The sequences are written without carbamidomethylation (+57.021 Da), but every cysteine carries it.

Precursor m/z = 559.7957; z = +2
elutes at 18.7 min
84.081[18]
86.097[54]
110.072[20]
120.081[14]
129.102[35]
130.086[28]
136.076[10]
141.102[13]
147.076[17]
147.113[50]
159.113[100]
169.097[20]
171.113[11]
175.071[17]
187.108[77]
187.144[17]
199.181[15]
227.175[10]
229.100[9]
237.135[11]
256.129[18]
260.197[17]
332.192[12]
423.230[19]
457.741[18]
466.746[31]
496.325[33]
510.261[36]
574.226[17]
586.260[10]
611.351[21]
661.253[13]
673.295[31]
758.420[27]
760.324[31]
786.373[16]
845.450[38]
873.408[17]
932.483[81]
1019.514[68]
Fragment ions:
- 159.11: a2
- 932.48: y8
- 187.11: b2
- 1019.51: y9
- 86.10: Imm-L/I
- 147.11: y1
- 845.45: y7
- 510.26: y9^2
- 129.10: y1-18
- 496.33: y4
- 466.75: y8^2
- 760.32: b7
- 130.09: y1-17
- 758.42: y6
- 611.35: y5
- 110.07: Imm-H
- 169.10: b2-18
- 423.23: y7^2
- 457.74: y8-18^2
- 256.13: b3-18
- 84.08: Imm-K-17
- 260.20: y2
- 175.07: internal SS
- 147.08: internal SS-28
- 120.08: Imm-F
- 237.14: internal HV
Potential peptides: {"VSSSFDHVIK": "99%"}
Modified residues: none
Elemental formula: C50H79N13O16
Theoretical neutral mass: 1117.5768 Da
Taxon: Homo sapiens
Order not fixed by the main ion series: none

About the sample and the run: The material is from Homo sapiens. The sample: run type: fraction series; strain: Hep3B; material: cells; health: hepatocellular carcinoma; method: Q Exactive, data-dependent LC-MS/MS; fraction: fraction 4. The method of fragmentation was HCD.